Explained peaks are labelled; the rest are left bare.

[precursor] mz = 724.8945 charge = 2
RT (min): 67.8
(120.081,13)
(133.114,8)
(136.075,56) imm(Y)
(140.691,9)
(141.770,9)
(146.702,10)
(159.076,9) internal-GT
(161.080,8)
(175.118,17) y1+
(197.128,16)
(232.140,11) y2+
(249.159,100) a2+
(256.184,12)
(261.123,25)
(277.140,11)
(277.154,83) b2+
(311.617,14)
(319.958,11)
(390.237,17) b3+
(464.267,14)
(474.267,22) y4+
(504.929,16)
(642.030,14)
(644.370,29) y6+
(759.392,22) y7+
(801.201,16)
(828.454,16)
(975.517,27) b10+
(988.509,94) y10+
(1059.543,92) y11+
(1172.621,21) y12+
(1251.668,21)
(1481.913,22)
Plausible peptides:
1. LYIAGTADAVLEGR [near certain]
Elemental formula: C64H105N17O21
Theoretical neutral mass: 1447.7671 Da
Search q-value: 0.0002
Source protein: Small ribosomal subunit protein uS2 (rpsB, A0A2K8UD08)
Protein's organism: Candidatus Thiodictyon
Observed mass: 1447.774 Da

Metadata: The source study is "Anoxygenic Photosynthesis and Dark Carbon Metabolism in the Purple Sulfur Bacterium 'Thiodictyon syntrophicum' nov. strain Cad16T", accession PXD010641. The sample comes from Candidatus Thiodictyon syntrophicum str. Cad16. Recorded for this sample: strain: Cad16T; genome: GCA_002813775.1; material: cells from in situ dialysis bag culture; medium: autotrophic Pfennig's medium II; setting: Lake Cadagno chemocline, in situ. The digest was prepared with trypsin. MS2 spectra: HCD, acquired on Q Exactive.